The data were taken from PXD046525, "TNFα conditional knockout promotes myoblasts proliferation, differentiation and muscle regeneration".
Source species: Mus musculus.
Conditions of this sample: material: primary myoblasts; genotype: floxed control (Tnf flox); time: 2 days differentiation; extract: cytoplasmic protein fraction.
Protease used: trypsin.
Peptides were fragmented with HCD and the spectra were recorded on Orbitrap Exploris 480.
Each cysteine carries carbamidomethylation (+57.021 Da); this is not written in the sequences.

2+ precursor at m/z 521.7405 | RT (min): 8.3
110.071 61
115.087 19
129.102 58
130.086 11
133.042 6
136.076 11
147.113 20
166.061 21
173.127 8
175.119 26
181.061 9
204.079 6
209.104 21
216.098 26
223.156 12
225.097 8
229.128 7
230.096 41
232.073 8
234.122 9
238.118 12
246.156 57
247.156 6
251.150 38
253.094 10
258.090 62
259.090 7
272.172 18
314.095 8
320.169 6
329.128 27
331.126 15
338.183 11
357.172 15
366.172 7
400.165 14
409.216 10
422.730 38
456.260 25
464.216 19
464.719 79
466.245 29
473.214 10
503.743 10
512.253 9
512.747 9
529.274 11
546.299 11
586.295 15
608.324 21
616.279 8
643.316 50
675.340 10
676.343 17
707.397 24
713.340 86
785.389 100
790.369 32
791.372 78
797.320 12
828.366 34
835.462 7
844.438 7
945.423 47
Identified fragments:
- C(cam) immonium, 133.042
- y1, 175.119
- y2-17, 229.128
- a2, 230.096
- y2, 246.156
- b2, 258.090
- b3, 329.128
- b4, 400.165
- y10^2, 473.214
- y5, 529.274
- y6, 586.295
- y7, 643.316
- y9, 785.389
- b9, 797.320
- y10, 945.423
Ranked matches: {"PCAAGGPADAR": "99%"}
Chemical formula: C41H67N15O15S | Precursor error: +0.3 ppm | Explained intensity: 32% | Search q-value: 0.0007 | Protein's organism: Mus musculus | Neutral mass: 1041.466 Da | Residues whose order the peaks leave open: P7-D9